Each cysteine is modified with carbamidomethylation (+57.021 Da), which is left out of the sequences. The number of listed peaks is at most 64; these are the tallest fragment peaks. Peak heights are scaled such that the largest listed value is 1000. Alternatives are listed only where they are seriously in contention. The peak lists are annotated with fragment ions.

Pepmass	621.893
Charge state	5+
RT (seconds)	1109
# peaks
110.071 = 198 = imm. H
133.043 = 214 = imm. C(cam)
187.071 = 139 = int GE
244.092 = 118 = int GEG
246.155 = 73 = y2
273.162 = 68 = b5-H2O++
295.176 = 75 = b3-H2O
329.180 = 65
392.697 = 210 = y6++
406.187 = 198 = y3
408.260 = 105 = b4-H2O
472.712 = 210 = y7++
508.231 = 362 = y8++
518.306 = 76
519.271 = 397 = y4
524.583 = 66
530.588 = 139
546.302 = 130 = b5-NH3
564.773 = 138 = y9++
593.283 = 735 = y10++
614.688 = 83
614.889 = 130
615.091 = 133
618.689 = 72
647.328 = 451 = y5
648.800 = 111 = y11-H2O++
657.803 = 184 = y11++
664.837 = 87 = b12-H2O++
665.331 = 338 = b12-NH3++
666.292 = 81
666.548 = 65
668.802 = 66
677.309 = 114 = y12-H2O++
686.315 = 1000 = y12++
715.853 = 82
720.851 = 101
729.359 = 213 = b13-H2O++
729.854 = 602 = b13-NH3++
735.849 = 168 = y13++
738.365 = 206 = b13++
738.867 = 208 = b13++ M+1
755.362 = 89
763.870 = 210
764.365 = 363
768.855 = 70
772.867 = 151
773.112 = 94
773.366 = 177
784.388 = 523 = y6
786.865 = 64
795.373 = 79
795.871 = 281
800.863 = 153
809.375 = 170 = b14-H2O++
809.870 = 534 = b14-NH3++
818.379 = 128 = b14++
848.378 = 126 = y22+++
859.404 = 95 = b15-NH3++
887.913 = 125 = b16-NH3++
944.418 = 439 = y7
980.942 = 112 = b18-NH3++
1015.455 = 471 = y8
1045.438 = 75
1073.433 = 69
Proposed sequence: QALLHTANRPEDECVGEGLACHQLCAR, 0.99
Mods: only the fixed ones; Monoisotopic mass: 3104.4339 Da; Matched intensity: 76%; Cleavages seen: 14 of 26; Protein match: Receptor tyrosine-protein kinase erbB-2 (ERBB2, P04626); Protein positions: 491-517; Species: Homo sapiens; Measured neutral mass: 3104.429 Da; Residues the ladder does not order: Q1-H5, T6-E13, A26-R27

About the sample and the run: The sample derives from Homo sapiens. Conditions of this sample: material: ErbB2 immunoprecipitate, gel band. Protein cleavage by trypsin. The mass spectrometer used was Orbitrap Fusion, with HCD as the fragmentation method.